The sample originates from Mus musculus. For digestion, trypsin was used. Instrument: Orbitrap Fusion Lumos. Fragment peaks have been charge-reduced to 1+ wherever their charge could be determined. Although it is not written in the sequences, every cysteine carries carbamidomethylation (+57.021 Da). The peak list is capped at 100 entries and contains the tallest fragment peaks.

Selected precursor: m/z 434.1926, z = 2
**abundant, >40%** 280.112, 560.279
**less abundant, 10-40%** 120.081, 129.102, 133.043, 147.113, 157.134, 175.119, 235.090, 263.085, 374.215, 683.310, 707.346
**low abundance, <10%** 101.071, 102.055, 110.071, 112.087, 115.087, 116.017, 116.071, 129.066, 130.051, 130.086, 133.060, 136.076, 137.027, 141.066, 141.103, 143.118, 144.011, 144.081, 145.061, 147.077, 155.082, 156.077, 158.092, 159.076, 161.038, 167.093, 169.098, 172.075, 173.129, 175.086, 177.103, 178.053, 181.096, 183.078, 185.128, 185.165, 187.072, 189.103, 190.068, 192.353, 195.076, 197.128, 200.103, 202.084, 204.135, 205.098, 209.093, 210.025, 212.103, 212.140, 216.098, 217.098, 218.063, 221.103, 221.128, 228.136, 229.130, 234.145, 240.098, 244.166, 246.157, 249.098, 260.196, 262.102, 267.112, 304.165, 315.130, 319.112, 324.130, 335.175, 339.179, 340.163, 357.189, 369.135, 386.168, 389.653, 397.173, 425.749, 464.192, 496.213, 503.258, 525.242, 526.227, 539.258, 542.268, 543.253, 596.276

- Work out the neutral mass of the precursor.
  866.371 Da, which is the difference m/z − 1.00728 multiplied by 2.

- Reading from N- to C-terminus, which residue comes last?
  R (arginine).

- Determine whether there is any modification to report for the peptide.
  Nope.

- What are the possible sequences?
    CFGEQAR (confidence 99%)

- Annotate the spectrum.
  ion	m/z
imm Q	101.071
imm E	102.055
imm R-17	112.087
imm F	120.081
a1	133.043
y1-17	158.092
GE-28 internal	159.076
y1	175.119
FG-28 internal	177.103
GE internal	187.072
QA internal	200.103
FG internal	205.098
y2-17	229.130
y2	246.157
a2	280.112
GEQ internal	315.130
y3-17	357.189
y3	374.215
GEQA internal	386.168
y4	503.258
y5-18	542.268
y5-17	543.253
y5	560.279
y6	707.346

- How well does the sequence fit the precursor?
  theoretical_mz=434.1925; error=+0.2 ppm.

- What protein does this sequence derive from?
  Aminoacyl tRNA synthase complex-interacting multifunctional protein 2 (Aimp2, Q8R010), residues 168 to 174.